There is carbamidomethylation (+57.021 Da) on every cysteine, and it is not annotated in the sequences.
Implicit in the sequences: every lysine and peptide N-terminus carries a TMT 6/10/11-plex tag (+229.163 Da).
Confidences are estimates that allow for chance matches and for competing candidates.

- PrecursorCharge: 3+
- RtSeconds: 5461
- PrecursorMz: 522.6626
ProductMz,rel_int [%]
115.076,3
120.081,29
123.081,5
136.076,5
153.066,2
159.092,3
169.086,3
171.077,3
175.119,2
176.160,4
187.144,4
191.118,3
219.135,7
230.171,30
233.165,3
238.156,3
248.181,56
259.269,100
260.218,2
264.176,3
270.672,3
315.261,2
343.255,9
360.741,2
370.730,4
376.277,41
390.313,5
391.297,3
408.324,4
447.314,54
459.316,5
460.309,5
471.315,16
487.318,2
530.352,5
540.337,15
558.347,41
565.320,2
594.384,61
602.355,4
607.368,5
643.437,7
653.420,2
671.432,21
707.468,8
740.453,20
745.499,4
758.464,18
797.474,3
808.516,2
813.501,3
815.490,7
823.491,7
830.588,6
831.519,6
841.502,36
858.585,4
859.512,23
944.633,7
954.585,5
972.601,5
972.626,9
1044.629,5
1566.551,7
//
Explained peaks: y1 = 376.277, y2 = 447.314, y3 = 594.384, y4 = 707.468, y5 = 808.516, b1 = 343.255, b2 = 471.315, b3 = 558.347, b4 = 671.432, b5 = 758.464, b6 = 859.512, b7 = 972.601, b3-H2O = 540.337, b4-H2O = 653.420, b5-H2O = 740.453, b6-H2O = 841.502, b7-H2O = 954.585, a1 = 315.261, a3 = 530.352, a4 = 643.437, a6 = 831.519, Imm-F = 120.081, tag ion = 230.171
Putative peptide: LQSLSTLFAK, 0.99
Modifications: only the fixed ones
Molecular formula: C67[13C]8H126N14[15N]2O19
Monoisotopic mass: 1564.9594 Da
Explained intensity: 59%
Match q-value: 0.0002
From protein: Uncharacterized protein YabS (yabS, P37561)
Neutral mass: 1564.966 Da

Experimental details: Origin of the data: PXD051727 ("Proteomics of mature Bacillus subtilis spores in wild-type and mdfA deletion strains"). The sample is from Bacillus subtilis PY79. Sample details: strain: PY79; material: mature spores; extract: high pH reversed-phase peptide fraction; fraction: 8. Enzyme used for proteolysis: trypsin. Instrument: Orbitrap Fusion.